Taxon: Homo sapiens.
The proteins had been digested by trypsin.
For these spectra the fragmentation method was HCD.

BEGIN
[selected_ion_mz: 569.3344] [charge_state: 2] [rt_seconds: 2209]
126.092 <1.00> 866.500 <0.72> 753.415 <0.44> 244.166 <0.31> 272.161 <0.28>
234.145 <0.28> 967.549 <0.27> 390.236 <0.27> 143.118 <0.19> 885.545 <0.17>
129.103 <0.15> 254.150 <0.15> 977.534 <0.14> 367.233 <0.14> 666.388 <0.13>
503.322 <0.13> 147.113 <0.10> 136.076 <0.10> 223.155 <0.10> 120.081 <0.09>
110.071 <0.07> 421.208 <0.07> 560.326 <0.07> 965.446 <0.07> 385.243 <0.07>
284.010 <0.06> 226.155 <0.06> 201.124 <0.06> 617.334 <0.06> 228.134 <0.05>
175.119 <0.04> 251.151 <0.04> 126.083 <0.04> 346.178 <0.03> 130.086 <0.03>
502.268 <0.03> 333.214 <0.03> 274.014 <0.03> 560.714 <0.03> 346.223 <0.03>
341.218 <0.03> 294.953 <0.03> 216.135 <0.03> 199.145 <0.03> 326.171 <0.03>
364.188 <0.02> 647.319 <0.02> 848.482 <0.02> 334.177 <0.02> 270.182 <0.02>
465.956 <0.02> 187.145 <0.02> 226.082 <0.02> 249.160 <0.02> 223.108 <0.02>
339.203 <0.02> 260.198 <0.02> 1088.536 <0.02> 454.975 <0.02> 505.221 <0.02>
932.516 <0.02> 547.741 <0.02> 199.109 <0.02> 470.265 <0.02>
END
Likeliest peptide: [Acetyl]-KTLSYIGVSK
Estimated confidence: moderate, 80%
Runners-up: K[Acetyl]TLSYIGVSK (very low, 15%)
Species: Homo sapiens
Observed mass: 1136.654 Da
Fragment matches, taking the likeliest candidate:
866.500 y8
753.415 y7
244.166 a2
272.161 b2
234.145 y2
967.549 y9
390.236 y4
143.118 a1
129.103 y1-18
254.150 b2-18
367.233 b3-18
666.388 y6
503.322 y5
147.113 y1
136.076 immonium Y
421.208 internal SYIG
560.326 p-18^2+
385.243 b3
201.124 internal LS
617.334 b5-18
346.178 internal LSY-18
130.086 y1-17
333.214 y3
216.135 y2-18
364.188 internal LSY
848.482 y8-18
334.177 internal YIG
270.182 internal IGV